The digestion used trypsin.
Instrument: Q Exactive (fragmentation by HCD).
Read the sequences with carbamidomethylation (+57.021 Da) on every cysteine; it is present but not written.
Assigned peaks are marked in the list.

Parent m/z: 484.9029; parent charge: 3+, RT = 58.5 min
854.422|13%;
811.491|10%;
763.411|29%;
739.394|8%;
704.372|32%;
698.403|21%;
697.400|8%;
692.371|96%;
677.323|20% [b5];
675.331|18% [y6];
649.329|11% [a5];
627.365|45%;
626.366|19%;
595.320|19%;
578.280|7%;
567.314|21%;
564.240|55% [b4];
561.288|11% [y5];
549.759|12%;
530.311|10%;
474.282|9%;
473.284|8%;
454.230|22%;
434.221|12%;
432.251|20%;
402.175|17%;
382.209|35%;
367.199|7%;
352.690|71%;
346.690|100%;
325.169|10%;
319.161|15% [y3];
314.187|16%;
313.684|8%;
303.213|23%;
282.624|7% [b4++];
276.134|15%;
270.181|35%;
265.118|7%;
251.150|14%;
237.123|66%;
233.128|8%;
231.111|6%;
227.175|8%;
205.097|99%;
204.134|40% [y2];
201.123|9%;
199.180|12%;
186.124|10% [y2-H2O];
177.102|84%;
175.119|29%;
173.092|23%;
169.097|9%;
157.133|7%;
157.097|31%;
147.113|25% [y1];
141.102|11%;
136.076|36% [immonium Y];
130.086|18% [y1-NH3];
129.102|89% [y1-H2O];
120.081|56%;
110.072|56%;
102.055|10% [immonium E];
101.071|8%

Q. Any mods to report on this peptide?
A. Affirmative: deamidation on N10.

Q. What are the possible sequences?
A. YREDITNELN(deam)GK (prob. 99%)

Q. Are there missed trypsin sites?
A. The sequence shows 1: after R2.

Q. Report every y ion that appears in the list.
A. y1, y2, y3, y5 and y6.

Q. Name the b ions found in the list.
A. b4 and b5.